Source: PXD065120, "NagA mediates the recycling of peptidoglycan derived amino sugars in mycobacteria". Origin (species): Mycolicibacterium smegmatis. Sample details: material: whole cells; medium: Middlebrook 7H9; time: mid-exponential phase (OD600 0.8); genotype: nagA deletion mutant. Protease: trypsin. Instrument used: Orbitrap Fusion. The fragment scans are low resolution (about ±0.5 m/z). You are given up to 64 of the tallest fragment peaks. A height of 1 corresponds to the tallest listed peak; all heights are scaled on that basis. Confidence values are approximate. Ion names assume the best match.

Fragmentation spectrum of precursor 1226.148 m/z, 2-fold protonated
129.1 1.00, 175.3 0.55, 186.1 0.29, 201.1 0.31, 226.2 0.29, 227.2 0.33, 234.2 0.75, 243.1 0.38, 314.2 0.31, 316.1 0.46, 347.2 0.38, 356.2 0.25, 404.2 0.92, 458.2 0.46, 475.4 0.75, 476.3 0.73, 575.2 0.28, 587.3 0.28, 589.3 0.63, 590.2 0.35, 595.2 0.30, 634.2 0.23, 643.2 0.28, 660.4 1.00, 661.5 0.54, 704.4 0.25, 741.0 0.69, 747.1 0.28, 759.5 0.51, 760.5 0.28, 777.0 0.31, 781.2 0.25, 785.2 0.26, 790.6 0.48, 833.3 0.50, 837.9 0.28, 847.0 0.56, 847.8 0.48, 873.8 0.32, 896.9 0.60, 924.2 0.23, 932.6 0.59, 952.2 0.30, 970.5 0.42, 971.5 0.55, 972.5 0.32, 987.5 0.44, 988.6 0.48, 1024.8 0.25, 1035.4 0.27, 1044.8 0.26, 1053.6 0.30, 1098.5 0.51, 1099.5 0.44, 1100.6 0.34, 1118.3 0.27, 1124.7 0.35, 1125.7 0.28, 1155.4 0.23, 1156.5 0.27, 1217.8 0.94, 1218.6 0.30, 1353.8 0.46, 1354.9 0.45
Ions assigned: 234.2 (y2 +SK) | 404.2 (y4 +GI) | 475.4 (y5 +A) | 589.3 (y6 +N) | 660.4 (y7 +A) | 759.5 (y8 +V) | 971.5 (y10 +VL) | 1353.8 (y14) | 988.6 (y19++) | 575.2 (b5) | 704.4 (b6 +E) | 833.3 (b7 +E) | 970.5 (b8 +H) | 1098.5 (b9 +Q) | 1155.4 (b10 +G) | 790.6 (b14++) | 1024.8 (b19++) | 129.1 (y1-H2O) | 201.1 (b2-H2O) | 347.2 (y3 or b3) | 661.5 (y7 13C) | 760.5 (y8 13C) | 972.5 (y10 13C) | 1099.5 (b9 13C) | 1354.9 (y14 13C)
Candidates:
#1 AFKEVEEHQGPVEVLVANAGISK: almost certain
Mods: none
Formula: C109H175N29O35
Calculated monoisotopic mass: 2450.2805 Da
Matched intensity: 46%
Taxon: Mycolicibacterium smegmatis
Residues whose order the peaks leave open: A1-E4, P11-E13, G20-I21, S22-K23